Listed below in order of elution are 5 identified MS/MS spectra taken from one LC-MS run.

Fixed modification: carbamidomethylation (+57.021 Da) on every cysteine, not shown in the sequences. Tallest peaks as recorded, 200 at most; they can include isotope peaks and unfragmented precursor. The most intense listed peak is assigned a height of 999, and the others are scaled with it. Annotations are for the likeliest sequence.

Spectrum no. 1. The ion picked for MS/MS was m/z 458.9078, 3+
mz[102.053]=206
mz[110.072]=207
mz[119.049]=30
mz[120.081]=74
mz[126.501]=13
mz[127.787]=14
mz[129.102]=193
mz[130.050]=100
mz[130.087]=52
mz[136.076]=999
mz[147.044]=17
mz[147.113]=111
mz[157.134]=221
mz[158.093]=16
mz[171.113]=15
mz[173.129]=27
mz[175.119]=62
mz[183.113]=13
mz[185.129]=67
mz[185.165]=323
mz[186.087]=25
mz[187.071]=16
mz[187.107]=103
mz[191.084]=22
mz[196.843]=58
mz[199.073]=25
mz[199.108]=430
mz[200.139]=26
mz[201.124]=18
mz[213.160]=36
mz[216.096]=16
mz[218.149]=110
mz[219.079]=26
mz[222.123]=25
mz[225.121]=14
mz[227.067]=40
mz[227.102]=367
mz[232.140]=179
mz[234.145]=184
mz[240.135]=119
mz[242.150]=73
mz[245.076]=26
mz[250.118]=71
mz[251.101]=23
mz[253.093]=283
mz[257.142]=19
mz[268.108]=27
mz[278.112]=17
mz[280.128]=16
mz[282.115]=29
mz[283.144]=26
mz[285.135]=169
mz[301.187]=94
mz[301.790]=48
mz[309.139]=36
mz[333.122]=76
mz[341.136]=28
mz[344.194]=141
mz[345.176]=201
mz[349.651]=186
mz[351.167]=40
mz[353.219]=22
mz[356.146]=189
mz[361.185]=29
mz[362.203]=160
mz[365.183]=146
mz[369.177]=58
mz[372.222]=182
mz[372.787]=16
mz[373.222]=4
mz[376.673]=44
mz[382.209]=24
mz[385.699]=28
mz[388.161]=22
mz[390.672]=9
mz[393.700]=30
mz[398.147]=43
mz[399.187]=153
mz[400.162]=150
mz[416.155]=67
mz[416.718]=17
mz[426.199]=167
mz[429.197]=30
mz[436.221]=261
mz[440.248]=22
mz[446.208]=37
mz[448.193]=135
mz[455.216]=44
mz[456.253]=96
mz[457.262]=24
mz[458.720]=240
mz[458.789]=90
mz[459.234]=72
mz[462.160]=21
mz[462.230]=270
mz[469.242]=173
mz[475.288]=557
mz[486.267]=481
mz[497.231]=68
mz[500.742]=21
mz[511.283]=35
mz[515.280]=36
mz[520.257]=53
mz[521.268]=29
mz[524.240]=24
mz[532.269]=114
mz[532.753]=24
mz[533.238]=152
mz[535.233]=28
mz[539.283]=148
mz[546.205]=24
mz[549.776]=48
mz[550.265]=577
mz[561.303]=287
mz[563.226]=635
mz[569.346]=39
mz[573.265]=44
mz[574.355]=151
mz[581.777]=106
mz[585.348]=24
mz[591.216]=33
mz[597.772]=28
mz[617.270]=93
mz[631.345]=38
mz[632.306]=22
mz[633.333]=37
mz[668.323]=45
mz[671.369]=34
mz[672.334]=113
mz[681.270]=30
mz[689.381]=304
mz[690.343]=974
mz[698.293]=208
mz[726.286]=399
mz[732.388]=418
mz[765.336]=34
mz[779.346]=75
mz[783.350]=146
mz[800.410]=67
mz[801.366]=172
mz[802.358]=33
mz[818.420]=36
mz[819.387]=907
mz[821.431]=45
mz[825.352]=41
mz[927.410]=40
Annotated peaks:
147.113,y1
234.145,y2
362.203,y3
475.288,y4
574.355,y5
689.381,y6
818.420,y7
801.366,b7
129.102,y1-H2O
130.087,y1-NH3
344.194,y3-H2O
345.176,y3-NH3
671.369,y6-H2O
800.410,y7-H2O
240.135,b2-H2O
369.177,b3-H2O
426.199,b4-H2O
539.283,b5-H2O
668.323,b6-H2O
783.350,b7-H2O
102.053,a1
Rank 1: EKEGLEDVIQSK, 99%
Theoretical neutral mass: 1373.7038 Da | Precursor error: -1.6 ppm | Backbone bonds with an ion: 7 of 11 | Observed mass: 1373.702 Da
Likely also present: YFHDYVNAM(ox)AK/3 at m/z 458.88, with y2 218.149, y3 365.183, y4 436.221, y5 550.265, b4 563.226, b5 726.286, b6 825.352

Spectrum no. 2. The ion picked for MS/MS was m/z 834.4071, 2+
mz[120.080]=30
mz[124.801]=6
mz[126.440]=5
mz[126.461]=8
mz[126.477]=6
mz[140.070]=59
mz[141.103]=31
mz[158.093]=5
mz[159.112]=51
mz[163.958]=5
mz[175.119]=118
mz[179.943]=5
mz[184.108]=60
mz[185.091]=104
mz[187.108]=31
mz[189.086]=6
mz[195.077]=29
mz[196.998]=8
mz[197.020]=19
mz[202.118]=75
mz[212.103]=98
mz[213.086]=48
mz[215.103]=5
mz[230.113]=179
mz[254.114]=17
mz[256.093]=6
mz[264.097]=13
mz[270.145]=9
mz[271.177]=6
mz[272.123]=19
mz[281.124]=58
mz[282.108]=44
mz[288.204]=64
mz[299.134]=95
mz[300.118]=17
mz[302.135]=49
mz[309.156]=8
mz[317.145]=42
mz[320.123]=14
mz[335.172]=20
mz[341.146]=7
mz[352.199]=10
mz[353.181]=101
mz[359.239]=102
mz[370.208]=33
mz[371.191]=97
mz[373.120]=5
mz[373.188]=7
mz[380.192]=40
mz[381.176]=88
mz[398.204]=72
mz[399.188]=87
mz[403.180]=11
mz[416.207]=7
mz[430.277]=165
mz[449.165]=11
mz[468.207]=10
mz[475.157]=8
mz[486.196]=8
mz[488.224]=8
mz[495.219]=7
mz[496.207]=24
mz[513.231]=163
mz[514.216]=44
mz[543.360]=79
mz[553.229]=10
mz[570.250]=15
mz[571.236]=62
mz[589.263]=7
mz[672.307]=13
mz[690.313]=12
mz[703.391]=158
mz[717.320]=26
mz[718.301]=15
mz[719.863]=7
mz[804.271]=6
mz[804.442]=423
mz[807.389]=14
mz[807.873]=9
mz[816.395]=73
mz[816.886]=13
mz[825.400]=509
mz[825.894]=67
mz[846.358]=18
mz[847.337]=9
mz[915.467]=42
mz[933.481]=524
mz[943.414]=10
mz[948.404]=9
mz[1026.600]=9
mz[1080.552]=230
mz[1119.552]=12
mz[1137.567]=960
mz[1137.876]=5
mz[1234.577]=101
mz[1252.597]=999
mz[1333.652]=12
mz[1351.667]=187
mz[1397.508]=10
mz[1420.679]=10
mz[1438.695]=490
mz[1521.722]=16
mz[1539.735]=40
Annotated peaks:
175.119,y1
288.204,y2
359.239,y3
430.277,y4
543.360,y5
703.391,y6
804.442,y7
933.481,y8
1080.552,y9
1137.567,y10
1252.597,y11
1351.667,y12
1438.695,y13
1539.735,y14
230.113,b2
317.145,b3
158.093,y1-NH3
271.177,y2-NH3
915.467,y8-H2O
1119.552,y10-H2O
1234.577,y11-H2O
1333.652,y12-H2O
1420.679,y13-H2O
1521.722,y14-H2O
212.103,b2-H2O
213.086,b2-NH3
299.134,b3-H2O
300.118,b3-NH3
398.204,b4-H2O
399.188,b4-NH3
513.231,b5-H2O
514.216,b5-NH3
570.250,b6-H2O
571.236,b6-NH3
717.320,b7-H2O
718.301,b7-NH3
846.358,b8-H2O
202.118,a2
825.400,precursor-H2O 2+
159.112,int. SV-CO
187.108,int. SV
189.086,int. TS
215.103,int. VD
272.123,int. VDG
302.135,int. SVD
320.123,int. DGF
403.180,int. TSVD
449.165,int. DGFE
120.080,immonium F
Rank 1: QTSVDGFETCIAALR, 99%
Theoretical neutral mass: 1666.7985 Da | Precursor error: +0.7 ppm | Backbone bonds with an ion: 14 of 14 | Observed mass: 1666.800 Da

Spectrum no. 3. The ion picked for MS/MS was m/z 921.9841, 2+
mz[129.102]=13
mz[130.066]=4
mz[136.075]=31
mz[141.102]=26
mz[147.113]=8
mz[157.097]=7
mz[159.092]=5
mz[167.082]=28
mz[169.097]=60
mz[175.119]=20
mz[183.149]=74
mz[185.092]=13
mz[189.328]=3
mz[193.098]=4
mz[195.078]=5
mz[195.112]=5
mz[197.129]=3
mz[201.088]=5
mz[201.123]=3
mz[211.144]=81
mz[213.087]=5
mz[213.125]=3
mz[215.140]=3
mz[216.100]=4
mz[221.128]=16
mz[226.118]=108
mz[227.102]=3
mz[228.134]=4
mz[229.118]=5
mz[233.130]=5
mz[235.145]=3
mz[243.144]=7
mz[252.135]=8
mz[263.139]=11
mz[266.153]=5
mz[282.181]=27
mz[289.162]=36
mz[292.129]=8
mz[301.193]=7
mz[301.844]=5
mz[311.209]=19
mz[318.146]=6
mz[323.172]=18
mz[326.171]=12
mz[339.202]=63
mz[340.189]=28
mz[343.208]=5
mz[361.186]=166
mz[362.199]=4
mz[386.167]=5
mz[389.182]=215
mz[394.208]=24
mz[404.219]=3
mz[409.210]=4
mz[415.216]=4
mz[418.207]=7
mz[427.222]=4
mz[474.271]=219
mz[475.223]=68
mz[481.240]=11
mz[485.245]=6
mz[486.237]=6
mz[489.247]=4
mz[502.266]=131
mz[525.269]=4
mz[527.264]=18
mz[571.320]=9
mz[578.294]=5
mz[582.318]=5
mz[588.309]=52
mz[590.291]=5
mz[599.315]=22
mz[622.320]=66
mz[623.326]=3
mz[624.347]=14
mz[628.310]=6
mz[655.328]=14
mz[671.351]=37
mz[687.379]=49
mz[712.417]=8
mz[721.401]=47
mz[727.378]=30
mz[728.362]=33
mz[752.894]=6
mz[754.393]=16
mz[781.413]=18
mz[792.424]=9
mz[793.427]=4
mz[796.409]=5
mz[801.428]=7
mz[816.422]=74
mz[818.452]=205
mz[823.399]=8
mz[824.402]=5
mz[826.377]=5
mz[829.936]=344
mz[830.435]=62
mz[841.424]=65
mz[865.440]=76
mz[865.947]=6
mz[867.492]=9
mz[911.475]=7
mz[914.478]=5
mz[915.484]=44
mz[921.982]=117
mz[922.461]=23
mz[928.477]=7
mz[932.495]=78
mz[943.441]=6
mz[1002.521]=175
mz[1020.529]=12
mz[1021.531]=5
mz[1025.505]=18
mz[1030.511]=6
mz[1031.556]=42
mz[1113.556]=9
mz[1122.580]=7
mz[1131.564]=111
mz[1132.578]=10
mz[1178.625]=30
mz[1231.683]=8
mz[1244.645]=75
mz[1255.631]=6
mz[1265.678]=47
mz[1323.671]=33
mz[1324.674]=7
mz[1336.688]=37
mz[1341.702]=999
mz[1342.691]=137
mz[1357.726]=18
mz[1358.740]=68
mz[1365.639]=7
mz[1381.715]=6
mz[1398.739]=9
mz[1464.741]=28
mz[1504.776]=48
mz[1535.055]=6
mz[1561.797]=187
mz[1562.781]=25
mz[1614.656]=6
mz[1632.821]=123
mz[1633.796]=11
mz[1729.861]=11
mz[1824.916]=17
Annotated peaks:
175.119,y1
289.162,y2
418.207,y3
475.223,y4
588.309,y5
687.379,y6
816.422,y7
915.484,y8
1002.521,y9
1131.564,y10
1244.645,y11
1341.702,y12
671.351,y12 2+
1504.776,y13
752.894,y13 2+
1561.797,y14
1632.821,y15
1729.861,y16
865.440,y16 2+
211.144,b2
282.181,b3
339.202,b4
502.266,b5
599.315,b6
928.477,b9
1113.556,y10-H2O
183.149,a2
311.209,a4
474.271,a5
571.320,a6
921.982,precursor 2+
141.102,int. PA-CO
169.097,int. PA
201.123,int. VE-CO
226.118,int. PAG
229.118,int. VE
292.129,int. AGY
318.146,int. GYP
340.189,int. PLE
389.182,int. PAGY
415.216,int. SVEV
486.237,int. PAGYP
655.328,int. PLESVE
136.075,immonium Y
865.947,y16 2+ isotope
Rank 1: IPAGYPLESVEVIGENR, 99%
Theoretical neutral mass: 1841.9523 Da | Precursor error: +0.7 ppm | Backbone bonds with an ion: 16 of 16 | Observed mass: 1841.954 Da

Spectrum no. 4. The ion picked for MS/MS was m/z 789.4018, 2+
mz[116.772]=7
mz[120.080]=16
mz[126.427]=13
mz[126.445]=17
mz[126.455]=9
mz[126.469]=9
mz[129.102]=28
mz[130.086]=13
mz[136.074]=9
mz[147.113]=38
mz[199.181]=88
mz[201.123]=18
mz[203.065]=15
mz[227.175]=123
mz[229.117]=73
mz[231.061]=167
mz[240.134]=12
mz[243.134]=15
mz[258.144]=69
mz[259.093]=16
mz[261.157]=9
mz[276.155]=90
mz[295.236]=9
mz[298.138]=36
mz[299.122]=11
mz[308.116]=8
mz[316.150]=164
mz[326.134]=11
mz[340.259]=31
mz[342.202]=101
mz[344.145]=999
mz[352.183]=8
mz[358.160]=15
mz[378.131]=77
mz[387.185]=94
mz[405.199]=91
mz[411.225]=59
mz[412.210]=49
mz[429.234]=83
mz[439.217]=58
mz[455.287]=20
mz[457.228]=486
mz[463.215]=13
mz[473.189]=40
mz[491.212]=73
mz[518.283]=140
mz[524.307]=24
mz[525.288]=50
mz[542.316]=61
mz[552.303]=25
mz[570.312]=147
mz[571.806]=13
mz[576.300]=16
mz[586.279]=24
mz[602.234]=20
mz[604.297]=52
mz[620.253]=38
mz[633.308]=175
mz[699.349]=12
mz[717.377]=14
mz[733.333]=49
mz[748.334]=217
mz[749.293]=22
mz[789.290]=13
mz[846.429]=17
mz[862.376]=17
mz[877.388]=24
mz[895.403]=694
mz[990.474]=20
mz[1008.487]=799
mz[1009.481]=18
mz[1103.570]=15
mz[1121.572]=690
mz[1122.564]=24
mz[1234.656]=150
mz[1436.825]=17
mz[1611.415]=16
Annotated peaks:
147.113,y1
276.155,y2
405.199,y3
518.283,y4
633.308,y5
748.334,y6
895.403,y7
1008.487,y8
1121.572,y9
1234.656,y10
231.061,b2
344.145,b3
457.228,b4
570.312,b5
129.102,y1-H2O
130.086,y1-NH3
258.144,y2-H2O
387.185,y3-H2O
877.388,y7-H2O
990.474,y8-H2O
1103.570,y9-H2O
326.134,b3-H2O
439.217,b4-H2O
552.303,b5-H2O
203.065,a2
316.150,a3
429.234,a4
542.316,a5
199.181,int. LL-CO
201.123,int. DL-CO
227.175,int. LL
229.117,int. DL
243.134,int. LE
259.093,int. EE
340.259,int. LLL
342.202,int. DLL
358.160,int. DLE
378.131,int. FDD
455.287,int. DLLL
473.189,int. DDLE
491.212,int. LFDD
120.080,immonium F
Rank 1: DDLLLLFDDLEEK, 99%
Theoretical neutral mass: 1576.7872 Da | Precursor error: +1.2 ppm | Backbone bonds with an ion: 11 of 12 | Observed mass: 1576.789 Da

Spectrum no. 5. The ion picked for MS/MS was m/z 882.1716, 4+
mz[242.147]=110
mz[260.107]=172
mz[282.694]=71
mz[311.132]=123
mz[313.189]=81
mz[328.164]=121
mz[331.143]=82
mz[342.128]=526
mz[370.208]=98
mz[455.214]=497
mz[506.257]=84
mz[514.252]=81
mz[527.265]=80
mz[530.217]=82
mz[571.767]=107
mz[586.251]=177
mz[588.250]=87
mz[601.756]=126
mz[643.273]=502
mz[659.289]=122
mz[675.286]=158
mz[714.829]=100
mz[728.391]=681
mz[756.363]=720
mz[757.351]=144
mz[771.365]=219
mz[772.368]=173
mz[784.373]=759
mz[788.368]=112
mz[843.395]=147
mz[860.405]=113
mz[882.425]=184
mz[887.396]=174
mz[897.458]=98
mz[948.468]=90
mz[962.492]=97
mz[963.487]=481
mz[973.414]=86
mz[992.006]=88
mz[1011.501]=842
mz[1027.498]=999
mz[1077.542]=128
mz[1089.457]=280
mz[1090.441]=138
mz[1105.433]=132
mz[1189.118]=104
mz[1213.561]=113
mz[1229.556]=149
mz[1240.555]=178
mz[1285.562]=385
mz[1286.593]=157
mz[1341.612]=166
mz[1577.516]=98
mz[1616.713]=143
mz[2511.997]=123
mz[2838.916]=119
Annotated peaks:
588.250,y4
675.286,y5
788.368,y6
1027.498,y9
514.252,y9 2+
571.767,y10 2+
1229.556,y11
714.829,y13 2+
342.128,b3
455.214,b4
586.251,b5
643.273,b6
756.363,b7
887.396,b8
1089.457,b10
1285.562,b12
242.147,int. LQ
260.107,int. MQ
313.189,int. QAI
331.143,int. MQA
370.208,int. LQQ
527.265,int. PVMQA
Rank 1: DPEIMGIMSDPVMQAILQQAQSDPAALSEHM(ox)R, 90%
Theoretical neutral mass: 3524.6408 Da | Precursor error: +4.7 ppm | Backbone bonds with an ion: 15 of 31 | Observed mass: 3524.657 Da

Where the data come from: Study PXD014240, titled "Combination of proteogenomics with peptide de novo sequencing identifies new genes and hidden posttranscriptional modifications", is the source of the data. Taxon: Sordaria macrospora. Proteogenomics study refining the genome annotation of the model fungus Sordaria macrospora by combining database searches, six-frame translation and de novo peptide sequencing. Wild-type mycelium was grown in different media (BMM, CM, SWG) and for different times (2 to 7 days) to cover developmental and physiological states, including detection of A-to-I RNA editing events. The sample: strain: R19027 (wild type); genotype: wild type; genome: PRJNA391581; material: mycelium; time: 7 days; medium: BMM liquid medium; method: trypsin digestion, pH 8. Protein cleavage by trypsin.